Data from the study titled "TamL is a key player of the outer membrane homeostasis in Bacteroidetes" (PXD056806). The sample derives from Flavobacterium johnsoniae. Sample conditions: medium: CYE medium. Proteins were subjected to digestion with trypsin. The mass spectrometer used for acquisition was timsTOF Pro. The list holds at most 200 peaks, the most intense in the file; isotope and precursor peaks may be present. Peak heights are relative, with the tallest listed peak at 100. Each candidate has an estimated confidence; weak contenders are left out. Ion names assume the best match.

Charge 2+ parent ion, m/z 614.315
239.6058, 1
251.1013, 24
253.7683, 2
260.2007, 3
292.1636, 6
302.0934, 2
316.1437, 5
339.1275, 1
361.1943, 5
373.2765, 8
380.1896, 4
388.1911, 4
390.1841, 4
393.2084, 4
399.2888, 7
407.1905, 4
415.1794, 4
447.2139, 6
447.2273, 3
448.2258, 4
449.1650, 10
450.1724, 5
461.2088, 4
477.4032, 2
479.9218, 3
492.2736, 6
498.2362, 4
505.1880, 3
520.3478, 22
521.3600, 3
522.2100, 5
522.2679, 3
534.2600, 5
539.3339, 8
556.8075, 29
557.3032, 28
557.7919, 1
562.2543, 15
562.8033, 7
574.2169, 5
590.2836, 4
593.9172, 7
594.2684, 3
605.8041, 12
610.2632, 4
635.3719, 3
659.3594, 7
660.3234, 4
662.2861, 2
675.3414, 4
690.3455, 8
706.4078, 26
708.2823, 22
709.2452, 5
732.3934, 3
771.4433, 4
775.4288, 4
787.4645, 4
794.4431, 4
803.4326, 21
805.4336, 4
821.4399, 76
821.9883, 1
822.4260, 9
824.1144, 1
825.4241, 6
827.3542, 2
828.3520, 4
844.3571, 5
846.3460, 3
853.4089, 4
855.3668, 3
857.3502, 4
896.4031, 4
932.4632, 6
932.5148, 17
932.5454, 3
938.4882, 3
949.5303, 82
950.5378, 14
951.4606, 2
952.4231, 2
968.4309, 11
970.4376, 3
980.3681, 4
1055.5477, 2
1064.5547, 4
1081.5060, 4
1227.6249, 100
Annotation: {"260.20": "y2", "373.28": "y3", "520.35": "y4", "635.37": "y5", "706.41": "y6", "821.44": "y7", "949.53": "y8", "556.81": "y9^2", "407.19": "b3", "522.21": "b4", "708.28": "b6", "855.37": "b7", "968.43": "b8", "1081.51": "b9", "803.43": "y7-18", "932.51": "y8-17", "505.19": "b4-17", "251.10": "a2", "827.35": "a7", "605.80": "p-17^2", "1227.62": "p", "292.16": "internal-YK", "449.17": "internal-DADF", "450.17": "internal-DADF iso1", "950.54": "y8 iso1"}
First choice: DYKDADFLLK
Reliability: 0.99
Calculated monoisotopic mass: 1226.6183 Da; Explained intensity: 64%; Cleavages seen: 9 of 9; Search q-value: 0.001; Observed mass: 1226.615 Da; Cleavage: one end was not made by the enzyme; Residues whose order the peaks leave open: none